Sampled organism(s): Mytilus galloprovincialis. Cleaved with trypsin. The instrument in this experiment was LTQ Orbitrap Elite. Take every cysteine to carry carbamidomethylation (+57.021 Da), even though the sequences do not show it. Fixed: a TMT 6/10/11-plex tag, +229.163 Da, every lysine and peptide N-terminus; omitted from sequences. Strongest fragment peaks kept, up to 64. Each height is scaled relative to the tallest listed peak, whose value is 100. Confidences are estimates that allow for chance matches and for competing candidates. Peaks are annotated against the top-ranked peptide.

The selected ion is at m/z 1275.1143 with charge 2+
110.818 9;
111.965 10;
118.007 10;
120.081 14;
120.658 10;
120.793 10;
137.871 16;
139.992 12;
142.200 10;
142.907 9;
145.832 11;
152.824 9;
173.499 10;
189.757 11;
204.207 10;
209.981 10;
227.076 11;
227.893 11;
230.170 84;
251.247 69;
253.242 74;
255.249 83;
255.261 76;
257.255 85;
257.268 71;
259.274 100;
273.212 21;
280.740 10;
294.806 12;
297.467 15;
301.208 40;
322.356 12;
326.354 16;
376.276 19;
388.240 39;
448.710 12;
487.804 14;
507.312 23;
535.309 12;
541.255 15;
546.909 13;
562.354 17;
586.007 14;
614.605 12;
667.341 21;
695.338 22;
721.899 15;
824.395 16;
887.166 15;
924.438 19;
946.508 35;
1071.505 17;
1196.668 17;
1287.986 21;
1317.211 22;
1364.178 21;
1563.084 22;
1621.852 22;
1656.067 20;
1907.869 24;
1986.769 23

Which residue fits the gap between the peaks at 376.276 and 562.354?
A gap of 186.078 fits tryptophan (W), residue mass 186.079.

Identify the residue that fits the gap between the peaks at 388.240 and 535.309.
The gap is 147.069, which matches phenylalanine (F), residue mass 147.068.

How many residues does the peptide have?
Residue count: 18.

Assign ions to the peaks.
{"imm. F": 120.08, "intact tag": 230.17, "a1": 273.21, "b1": 301.21, "y1": 376.28, "b2": 388.24, "a3": 507.31, "b3": 535.31, "y2": 562.35, "a4": 667.34, "b4": 695.34, "b6": 924.44, "y6": 946.51, "b7": 1071.51}

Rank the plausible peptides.
1. ASFCQTFSEMNAPTGEWK 99%

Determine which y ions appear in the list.
y1, y2 and y6.